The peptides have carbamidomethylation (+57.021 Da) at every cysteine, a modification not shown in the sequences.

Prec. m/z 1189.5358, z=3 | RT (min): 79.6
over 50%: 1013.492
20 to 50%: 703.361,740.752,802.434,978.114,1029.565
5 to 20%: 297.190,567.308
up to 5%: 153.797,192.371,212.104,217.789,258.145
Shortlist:
1. YGQDACNVGDEGGFAPNIGSNDEGLNLVNEAIEK [tentative]
Observed mass: 3565.586 Da
Peak labels: 212.104 = internal PN | 258.145 = y2-H2O | 703.361 = y6 | 802.434 = y7 | 1013.492 = y19^2 | 1029.565 = y9

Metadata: Origin (species): Chlamydomonas reinhardtii. Experimental condition: material: cells, membrane-enriched pellet; treatment: UV-B; time: 16 h; medium: High Salt Medium. The digestion used trypsin. For these measurements the instrument was Q Exactive HF.